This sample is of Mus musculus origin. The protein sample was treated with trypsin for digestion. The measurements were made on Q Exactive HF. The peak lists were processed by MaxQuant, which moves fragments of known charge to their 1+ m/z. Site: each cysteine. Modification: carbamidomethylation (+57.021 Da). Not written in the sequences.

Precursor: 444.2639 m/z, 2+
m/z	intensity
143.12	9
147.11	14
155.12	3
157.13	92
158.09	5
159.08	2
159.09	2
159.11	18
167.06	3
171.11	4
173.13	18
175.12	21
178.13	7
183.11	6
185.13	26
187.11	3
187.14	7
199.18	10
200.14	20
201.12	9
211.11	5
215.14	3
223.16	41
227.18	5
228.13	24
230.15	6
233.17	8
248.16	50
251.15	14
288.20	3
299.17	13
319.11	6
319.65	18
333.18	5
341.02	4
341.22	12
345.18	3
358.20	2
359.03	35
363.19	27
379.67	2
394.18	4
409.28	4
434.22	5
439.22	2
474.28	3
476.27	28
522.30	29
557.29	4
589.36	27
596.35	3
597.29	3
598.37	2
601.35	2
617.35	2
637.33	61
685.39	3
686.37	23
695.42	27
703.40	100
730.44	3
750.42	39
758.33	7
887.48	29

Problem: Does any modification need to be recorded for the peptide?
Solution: No, nothing to report.

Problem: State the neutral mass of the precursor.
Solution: First m/z − 1.00728, then × 2: 886.513 Da.

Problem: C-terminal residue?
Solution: Lysine [K].

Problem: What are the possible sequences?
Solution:
* ALNLLDTK - confident, 99%

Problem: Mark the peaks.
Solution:
147.11 y1
248.16 y2
363.19 y3
476.27 y4
589.36 y5
703.40 y6
185.13 b2
299.17 b3
230.15 y2-H2O
345.18 y3-H2O
685.39 y6-H2O
686.37 y6-NH3
157.13 a2
199.18 int(LL-CO)
200.14 int(LN-CO)
227.18 int(LL)
228.13 int(LN)
341.22 int(LNL)

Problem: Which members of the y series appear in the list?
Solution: y1, y2, y3, y4, y5 and y6.

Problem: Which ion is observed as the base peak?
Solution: The peak at m/z 703.40 comes from y6, that is, the last 6 residues (NLLDTK), charge 1+.

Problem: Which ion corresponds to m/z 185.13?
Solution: m/z 185.13 is labelled b2, which refers to the first 2 residues (AL), charge 1+.

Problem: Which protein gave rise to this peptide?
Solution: Mitochondrial ribonuclease P catalytic subunit (Prorp, Q8JZY4), residues 56 to 63.